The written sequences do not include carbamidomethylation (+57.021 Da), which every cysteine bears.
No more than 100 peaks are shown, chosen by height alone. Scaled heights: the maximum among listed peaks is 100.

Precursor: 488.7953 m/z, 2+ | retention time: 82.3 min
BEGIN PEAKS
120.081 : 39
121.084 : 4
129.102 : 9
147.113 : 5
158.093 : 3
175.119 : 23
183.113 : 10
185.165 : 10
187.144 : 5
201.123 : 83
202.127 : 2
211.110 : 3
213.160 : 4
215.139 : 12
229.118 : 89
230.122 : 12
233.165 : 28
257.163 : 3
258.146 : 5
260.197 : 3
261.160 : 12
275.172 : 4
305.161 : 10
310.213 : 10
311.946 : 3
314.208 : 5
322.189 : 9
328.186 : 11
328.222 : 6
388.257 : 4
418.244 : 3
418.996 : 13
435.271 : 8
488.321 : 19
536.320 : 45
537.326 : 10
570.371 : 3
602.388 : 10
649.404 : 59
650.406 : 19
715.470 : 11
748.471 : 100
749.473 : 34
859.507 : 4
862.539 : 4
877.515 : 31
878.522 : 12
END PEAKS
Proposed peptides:
* VEVLTLFR (99%)
PTMs: none | Theoretical neutral mass: 975.5753 Da | Source protein: Complex 1 LYR protein domain-containing protein (LOC101253174, A0A3Q7FS24) | Order taken from the database: none
Peak annotations: 120.081 = imm(F), 121.084 = imm(F) iso1, 158.093 = y1-NH3, 175.119 = y1, 185.165 = internal-VL-CO, 187.144 = internal-LT-CO, 201.123 = a2, 202.127 = a2 iso1, 211.110 = b2-H2O, 213.160 = internal-VL, 215.139 = internal-LT, 229.118 = b2, 230.122 = b2 iso1, 305.161 = y2-NH3, 310.213 = internal-LTL-H2O, 314.208 = internal-VLT, 322.189 = y2, 328.186 = b3, 328.222 = internal-LTL, 418.244 = y3-NH3, 435.271 = y3, 536.320 = y4, 537.326 = y4 iso1, 649.404 = y5, 650.406 = y5 iso1, 748.471 = y6, 749.473 = y6 iso1, 859.507 = y7-H2O, 877.515 = y7, 878.522 = y7 iso1
Probably co-isolated: IFLTLLQK, 2+, precursor 488.32. Ions: 147.113 = y1, 261.160 = b2, 275.172 = y2, 388.257 = y3, 602.388 = y5, 715.470 = y6, 862.539 = y7

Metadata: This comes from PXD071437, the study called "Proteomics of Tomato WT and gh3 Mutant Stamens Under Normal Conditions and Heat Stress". Sample origin: Solanum lycopersicum. Recorded for this sample: strain: Micro-Tom; material: stamens from 10 mm floral buds. Enzymatic digestion was performed using trypsin. Measurements were performed with Q Exactive as the instrument.